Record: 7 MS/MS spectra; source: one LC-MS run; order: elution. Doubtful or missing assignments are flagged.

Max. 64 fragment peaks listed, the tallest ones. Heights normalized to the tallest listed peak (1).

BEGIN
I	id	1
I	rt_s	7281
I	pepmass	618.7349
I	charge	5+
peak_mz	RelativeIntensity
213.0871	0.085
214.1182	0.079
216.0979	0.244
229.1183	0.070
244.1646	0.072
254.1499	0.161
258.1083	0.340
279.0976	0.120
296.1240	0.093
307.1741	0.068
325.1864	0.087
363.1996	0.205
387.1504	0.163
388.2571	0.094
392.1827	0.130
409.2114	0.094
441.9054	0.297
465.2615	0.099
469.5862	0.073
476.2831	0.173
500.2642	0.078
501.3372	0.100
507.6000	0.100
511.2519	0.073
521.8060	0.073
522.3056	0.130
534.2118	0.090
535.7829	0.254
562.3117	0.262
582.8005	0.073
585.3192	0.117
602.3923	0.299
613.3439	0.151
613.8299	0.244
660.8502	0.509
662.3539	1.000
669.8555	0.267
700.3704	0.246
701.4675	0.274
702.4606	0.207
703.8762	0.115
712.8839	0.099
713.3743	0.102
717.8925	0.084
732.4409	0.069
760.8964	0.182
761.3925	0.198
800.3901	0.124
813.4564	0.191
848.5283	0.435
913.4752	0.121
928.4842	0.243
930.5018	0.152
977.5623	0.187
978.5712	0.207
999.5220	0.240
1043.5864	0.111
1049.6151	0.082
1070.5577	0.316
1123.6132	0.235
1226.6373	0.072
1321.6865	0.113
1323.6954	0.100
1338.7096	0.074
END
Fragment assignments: 214.1182 internal VN, 216.0979 b2, 229.1183 internal DI, 254.1499 internal PGV, 258.1083 internal AAD, 279.0976 internal YD, 296.1240 b3-NH3, 307.1741 y5++, 325.1864 internal PGVA, 363.1996 y3, 392.1827 internal LYD, 409.2114 b4-NH3, 441.9054 y13+++, 465.2615 b9-H2O++, 476.2831 y4, 500.2642 y9++, 511.2519 internal PGVAAD, 521.8060 b10-H2O++, 522.3056 b10-H2O++ M+1, 535.7829 y10++, 585.3192 y11++, 613.3439 y5, 613.8299 y12++, 660.8502 b12-H2O++, 662.3539 y13++, 669.8555 b12++, 700.3704 y6, 703.8762 y14-H2O++, 712.8839 y14++, 760.8964 y15-H2O++, 761.3925 y15-NH3++, 813.4564 y7, 928.4842 y8, 930.5018 b9-NH3, 999.5220 y9, 1043.5864 b10-NH3, 1070.5577 y10, 1226.6373 y12, 1321.6865 b12-NH3, 1323.6954 y13, 1338.7096 b12
Candidate: QSPLISHLALYDIVNTPGVAADLSHISTR picked at isotope +1 (good)
Molecular formula: C137H222N38O43
Calculated mass: 3087.6353 Da
Cleavages seen: 14 of 28
From protein: Malate dehydrogenase (NEMVEDRAFT_v1g248519, A7T1J0)

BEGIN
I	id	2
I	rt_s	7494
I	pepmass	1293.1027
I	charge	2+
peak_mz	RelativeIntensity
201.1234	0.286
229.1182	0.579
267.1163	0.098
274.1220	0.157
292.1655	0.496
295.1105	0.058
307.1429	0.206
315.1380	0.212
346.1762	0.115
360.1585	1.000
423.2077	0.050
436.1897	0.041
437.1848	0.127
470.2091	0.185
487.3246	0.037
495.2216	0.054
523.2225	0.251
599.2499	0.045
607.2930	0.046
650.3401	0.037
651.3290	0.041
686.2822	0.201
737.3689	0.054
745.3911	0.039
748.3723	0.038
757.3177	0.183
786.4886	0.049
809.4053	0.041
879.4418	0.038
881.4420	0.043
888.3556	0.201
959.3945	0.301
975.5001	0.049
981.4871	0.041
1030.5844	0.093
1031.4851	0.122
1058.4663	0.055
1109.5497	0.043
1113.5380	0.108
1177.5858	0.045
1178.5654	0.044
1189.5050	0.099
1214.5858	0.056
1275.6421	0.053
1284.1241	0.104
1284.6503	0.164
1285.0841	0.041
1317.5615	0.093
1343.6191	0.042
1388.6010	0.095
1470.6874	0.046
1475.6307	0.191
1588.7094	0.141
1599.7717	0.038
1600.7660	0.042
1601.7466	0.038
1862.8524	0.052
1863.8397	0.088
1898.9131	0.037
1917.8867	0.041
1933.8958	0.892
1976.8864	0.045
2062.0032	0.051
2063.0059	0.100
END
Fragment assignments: 201.1234 a2, 229.1182 b2, 267.1163 internal MY-CO, 274.1220 internal AMA, 292.1655 internal YK, 295.1105 internal MY, 307.1429 y2, 346.1762 internal PTF, 360.1585 b3, 423.2077 internal MYK, 470.2091 y3, 523.2225 b4, 599.2499 y4, 686.2822 y5, 748.3723 b6, 757.3177 y6, 888.3556 y7, 959.3945 y8, 1031.4851 y18++, 1058.4663 y9, 1189.5050 y10, 1317.5615 y11, 1388.6010 y12, 1475.6307 y13, 1588.7094 y14, 1898.9131 b17, 1933.8958 y17
Candidate: DIMYKPTFLSAQMVAMASEYC[Carbamidomethyl]K picked at isotope +1 (firm)
Molecular formula: C114H178N26O34S4
Calculated mass: 2583.1882 Da
Cleavages seen: 18 of 21
From protein: Neurexin-4 (NEMVEDRAFT_v1g240263, A7RRW5)

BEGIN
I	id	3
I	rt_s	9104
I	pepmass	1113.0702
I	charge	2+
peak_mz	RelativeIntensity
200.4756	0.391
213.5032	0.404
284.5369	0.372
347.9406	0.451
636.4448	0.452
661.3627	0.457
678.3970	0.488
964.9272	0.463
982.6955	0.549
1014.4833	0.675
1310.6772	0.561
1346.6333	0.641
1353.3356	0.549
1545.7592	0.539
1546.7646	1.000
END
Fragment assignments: nothing assigned
Candidate: unidentified

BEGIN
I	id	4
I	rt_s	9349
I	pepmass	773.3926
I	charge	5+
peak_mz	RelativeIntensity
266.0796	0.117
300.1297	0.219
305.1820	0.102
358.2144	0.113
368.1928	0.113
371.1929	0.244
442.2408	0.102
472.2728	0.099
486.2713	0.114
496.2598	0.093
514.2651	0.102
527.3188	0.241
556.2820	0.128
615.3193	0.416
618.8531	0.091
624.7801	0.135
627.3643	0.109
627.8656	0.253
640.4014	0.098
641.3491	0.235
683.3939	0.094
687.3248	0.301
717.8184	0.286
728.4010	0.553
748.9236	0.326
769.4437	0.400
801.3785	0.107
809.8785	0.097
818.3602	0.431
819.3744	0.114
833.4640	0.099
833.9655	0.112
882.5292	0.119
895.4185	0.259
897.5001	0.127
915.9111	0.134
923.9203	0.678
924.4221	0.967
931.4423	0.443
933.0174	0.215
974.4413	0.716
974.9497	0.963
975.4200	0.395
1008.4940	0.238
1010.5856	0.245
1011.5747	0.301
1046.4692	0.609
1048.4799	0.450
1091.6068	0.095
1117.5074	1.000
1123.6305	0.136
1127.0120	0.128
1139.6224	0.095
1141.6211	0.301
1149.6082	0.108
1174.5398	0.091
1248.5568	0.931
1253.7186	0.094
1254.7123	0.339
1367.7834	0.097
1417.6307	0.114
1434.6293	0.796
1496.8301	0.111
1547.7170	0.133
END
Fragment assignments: 300.1297 internal GGNA, 305.1820 y3, 358.2144 b3, 371.1929 internal LQE, 442.2408 y4, 486.2713 b4, 556.2820 y5, 615.3193 b5, 618.8531 b11-H2O++, 624.7801 y11++, 627.8656 b11++, 641.3491 internal PSTIIE, 687.3248 y6, 717.8184 y12++, 728.4010 b6, 748.9236 b13++, 801.3785 y14-NH3++, 809.8785 y14++, 818.3602 y7, 833.9655 b15++, 895.4185 y16++, 923.9203 y17++, 924.4221 y17++ M+1, 931.4423 y8, 974.4413 y18++, 974.9497 y18++ M+1, 1046.4692 y9, 1117.5074 y10, 1123.6305 b10-H2O, 1127.0120 y21++, 1141.6211 b10, 1149.6082 b22-NH3++, 1174.5398 y22-H2O++, 1248.5568 y11, 1254.7123 b11, 1367.7834 b12, 1434.6293 y12, 1496.8301 b13, 1547.7170 y13
Candidate: LMLQEIKPSTIIEIGTFTGGNALWMADLMMNHGTK picked at isotope +1 (firm)
Molecular formula: C171H277N43O50S4
Calculated mass: 3860.9337 Da
Cleavages seen: 25 of 34
From protein: G-protein coupled receptors family 1 profile domain-containing protein (NEMVEDRAFT_v1g241447, A7RXX4)

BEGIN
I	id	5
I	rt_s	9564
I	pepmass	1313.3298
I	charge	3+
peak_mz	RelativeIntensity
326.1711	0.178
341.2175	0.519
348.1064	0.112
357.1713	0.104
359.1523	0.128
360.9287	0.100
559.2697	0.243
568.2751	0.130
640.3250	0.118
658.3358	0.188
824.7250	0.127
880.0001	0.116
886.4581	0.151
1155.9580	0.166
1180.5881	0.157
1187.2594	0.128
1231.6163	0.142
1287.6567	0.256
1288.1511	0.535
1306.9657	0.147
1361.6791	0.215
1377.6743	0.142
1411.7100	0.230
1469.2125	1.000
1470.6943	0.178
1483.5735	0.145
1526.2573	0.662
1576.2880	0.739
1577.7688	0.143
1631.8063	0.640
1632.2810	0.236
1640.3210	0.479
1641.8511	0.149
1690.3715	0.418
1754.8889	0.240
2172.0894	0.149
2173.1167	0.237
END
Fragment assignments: 359.1523 internal TQE, 559.2697 b5, 640.3250 b6-H2O, 658.3358 b6, 886.4581 y16++, 1180.5881 y22++, 1287.6567 y24++, 1288.1511 y24++ M+1, 1411.7100 y26++, 1469.2125 y27++, 1576.2880 y29++, 1631.8063 y30-NH3++, 1640.3210 y30++, 1754.8889 y16-NH3
Candidate: SITQEVQTIDTFLTSGMEALSTRPQTVEEIGEANLK picked at isotope +1 (tentative)

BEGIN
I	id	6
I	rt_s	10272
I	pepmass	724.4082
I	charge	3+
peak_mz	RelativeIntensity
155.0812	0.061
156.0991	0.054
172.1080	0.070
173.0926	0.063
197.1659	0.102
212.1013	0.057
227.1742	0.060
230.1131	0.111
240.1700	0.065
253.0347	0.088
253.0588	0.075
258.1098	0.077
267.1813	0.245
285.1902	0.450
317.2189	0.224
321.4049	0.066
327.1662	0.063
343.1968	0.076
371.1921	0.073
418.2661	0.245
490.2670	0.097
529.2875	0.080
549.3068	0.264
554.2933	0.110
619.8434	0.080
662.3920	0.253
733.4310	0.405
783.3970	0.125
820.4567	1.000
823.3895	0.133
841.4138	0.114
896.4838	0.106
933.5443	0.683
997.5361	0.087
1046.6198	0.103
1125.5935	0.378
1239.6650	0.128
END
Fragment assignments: 155.0812 internal PG, 172.1080 b1, 173.0926 internal AT, 212.1013 internal TQ-H2O, 227.1742 internal LL, 230.1131 internal TQ, 267.1813 b2-H2O, 285.1902 b2, 317.2189 y3, 327.1662 internal PGAT, 343.1968 internal LTQ, 418.2661 y4, 490.2670 b10-H2O++, 549.3068 y5, 554.2933 b11-H2O++, 619.8434 b12++, 662.3920 y6, 733.4310 y7, 783.3970 b8, 820.4567 y8, 896.4838 b9, 933.5443 y9, 997.5361 b10, 1046.6198 y10, 1125.5935 b11
Candidate: [Carbamyl]-KIPGATGDLTQLLSAIMTAVK (good)
Molecular formula: C95H167N25O30S
Calculated mass: 2170.2031 Da
Cleavages seen: 13 of 20
From protein: Fructose-1,6-bisphosphatase isozyme 2 (NEMVEDRAFT_v1g172491, A7SNH7)

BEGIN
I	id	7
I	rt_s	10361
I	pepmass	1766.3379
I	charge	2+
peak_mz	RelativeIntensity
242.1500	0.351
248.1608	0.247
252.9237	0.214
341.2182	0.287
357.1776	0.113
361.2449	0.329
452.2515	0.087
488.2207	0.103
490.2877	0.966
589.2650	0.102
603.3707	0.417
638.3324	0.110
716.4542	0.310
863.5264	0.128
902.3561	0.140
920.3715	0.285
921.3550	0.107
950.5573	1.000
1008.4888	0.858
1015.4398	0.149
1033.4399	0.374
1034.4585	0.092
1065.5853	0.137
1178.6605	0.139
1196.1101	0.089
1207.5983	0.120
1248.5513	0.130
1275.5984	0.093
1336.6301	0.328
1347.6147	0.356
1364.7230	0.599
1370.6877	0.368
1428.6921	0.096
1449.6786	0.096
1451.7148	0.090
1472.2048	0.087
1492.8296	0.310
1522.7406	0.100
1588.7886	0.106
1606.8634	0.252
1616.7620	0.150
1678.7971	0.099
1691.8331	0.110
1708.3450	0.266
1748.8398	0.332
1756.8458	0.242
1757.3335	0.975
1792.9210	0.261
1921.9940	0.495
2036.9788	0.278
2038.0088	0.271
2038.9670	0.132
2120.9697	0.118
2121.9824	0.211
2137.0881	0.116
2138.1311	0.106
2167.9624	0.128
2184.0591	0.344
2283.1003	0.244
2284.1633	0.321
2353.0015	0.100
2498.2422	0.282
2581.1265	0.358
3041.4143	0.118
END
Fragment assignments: 242.1500 internal ALG, 248.1608 y2, 357.1776 b4, 361.2449 y3, 488.2207 b5, 490.2877 y4, 589.2650 b6, 603.3707 y5, 716.4542 y6, 863.5264 y7, 902.3561 b9-H2O, 920.3715 b9, 950.5573 y8, 1015.4398 b10-H2O, 1033.4399 b10, 1065.5853 y9, 1178.6605 y10, 1248.5513 b12, 1347.6147 b13, 1364.7230 y12, 1370.6877 y23++, 1492.8296 y13, 1606.8634 y14, 1708.3450 y30++, 1756.8458 precursor-H2O++, 1757.3335 precursor-NH3++, 1921.9940 y16, 2184.0591 y18, 2353.0015 b21, 2498.2422 y21, 2581.1265 b23, 3041.4143 b27
Candidate: DALGMTSDEISQVFDEWNKGELDSFLIEITK picked at isotope +1 (firm)
Molecular formula: C156H240N36O55S
Calculated mass: 3529.6810 Da
Cleavages seen: 22 of 30

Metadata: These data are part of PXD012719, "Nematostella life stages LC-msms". Sample: Nematostella vectensis. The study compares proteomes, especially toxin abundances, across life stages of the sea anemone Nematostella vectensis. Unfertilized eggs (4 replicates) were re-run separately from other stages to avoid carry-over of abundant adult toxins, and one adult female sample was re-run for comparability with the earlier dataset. The sample was digested using trypsin. MS/MS on Q Exactive, fragmentation by HCD.